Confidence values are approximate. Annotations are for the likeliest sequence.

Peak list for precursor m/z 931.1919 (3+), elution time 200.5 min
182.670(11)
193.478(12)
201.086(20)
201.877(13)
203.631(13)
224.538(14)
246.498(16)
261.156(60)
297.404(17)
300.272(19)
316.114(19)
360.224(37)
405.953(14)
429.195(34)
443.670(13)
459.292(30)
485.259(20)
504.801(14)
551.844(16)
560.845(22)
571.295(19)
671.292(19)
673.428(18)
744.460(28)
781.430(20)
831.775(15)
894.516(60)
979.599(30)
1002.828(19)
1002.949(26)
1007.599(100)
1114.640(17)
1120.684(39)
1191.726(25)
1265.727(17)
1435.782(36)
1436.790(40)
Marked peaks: y2 = 261.156, y3 = 360.224, y4 = 459.292, y6 = 673.428, y7 = 744.460, y11 = 1114.640, b6 = 571.295, b8 = 781.430, b9 = 894.516, b10 = 1007.599, b11 = 1120.684, b11^2 = 560.845, b12 = 1191.726, b14 = 1435.782, b11-18^2 = 551.844, a10 = 979.599, int AE = 201.086, int AED = 316.114, int IAED = 429.195, b14 isotope = 1436.790
Putative IDs: {"AAQSGRPLLIIAEDIEGEALATLVVNK": 0.99}
Modified residues: none
Formula: C123H211N33O40
Monoisotopic mass: 2790.5491 Da
Precursor error: +1.7 ppm
Intensity explained: 71%
Bond coverage: 13 of 26
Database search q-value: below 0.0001
Source protein: Chaperonin GroEL (groEL, Q8KF02)
Order not fixed by the main ion series: A1-R6, P7-L8, E13-D14, I15-E16, G17-L20, T22-L23, N26-K27

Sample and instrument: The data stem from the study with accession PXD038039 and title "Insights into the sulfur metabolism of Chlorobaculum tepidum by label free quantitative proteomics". The biological material was derived from Chlorobaculum tepidum TLS. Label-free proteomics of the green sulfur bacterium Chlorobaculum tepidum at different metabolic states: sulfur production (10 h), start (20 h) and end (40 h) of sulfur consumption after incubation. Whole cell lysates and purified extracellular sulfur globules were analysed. Sample conditions: material: whole cell lysate; time: 40 hours post incubation. Peptides were produced with trypsin as the protease. Fragmentation | HCD.